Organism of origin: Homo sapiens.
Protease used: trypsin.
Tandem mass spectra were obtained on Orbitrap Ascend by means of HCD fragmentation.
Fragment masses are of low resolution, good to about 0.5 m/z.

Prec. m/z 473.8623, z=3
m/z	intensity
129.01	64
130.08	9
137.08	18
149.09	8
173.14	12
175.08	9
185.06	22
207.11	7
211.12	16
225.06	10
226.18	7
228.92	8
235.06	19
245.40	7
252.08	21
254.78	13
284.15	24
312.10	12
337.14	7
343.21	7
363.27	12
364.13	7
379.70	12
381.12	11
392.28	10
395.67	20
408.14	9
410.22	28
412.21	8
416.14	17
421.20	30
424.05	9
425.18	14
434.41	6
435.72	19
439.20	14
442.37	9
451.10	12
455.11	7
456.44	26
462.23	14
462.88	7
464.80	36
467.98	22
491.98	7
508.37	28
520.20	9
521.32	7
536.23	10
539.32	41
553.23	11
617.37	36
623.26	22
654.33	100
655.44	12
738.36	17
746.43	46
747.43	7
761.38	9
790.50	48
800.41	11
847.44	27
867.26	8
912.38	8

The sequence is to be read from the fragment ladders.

Taking the precursor at m/z 473.8623 with its charge of 3+, we get a neutral mass of 1418.565 Da.

The y ladder begins at 19.018 (water plus a proton) and is read from the C-terminus:
y? 185.06: +166.04 = residues left unassigned
y? 284.15: +99.09 = V
y? 421.20: +137.05 = H
y? 508.37: +87.17 = S
y? 623.26: +114.89 = D
y? 738.36: +115.10 = D
y? 867.26: +128.90 = E
Spacing between the final y ion and MH+: 552.31 = residues left unassigned

Series: b; read from: N-terminus; start: a proton (1.007):
b2 252.08: +251.07 = perhaps H + N (order unknown)
b3 381.12: +129.04 = E
b5 553.23: +172.11 = perhaps A + T, or D + G (order unknown)
b? 912.38: +359.15 = residues left unassigned

Putting the steps together: [gap 251.07]E[gap 172.11]EDDSHV[gap 166.04]. This is not a full sequence.

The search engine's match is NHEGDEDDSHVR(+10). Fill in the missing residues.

251.07: NH, 251.102 by calculation
172.11: GD, 172.048 by calculation
166.04: R(+10), 166.109 by calculation
Whole peptide: calculated 1418.569 Da, measured 1418.565.

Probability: 0.99
Annotation: y1 at 185.06, b2-17 at 235.06, b2 at 252.08, y4^2 at 254.78, y2 at 284.15, y5^2 at 312.10, b3 at 381.12, y3 at 421.20, y7^2 at 434.41, parent-18^3 at 467.98, y4 at 508.37, y9^2 at 520.20, b5 at 553.23, y5 at 623.26, y6 at 738.36, y7 at 867.26, b8 at 912.38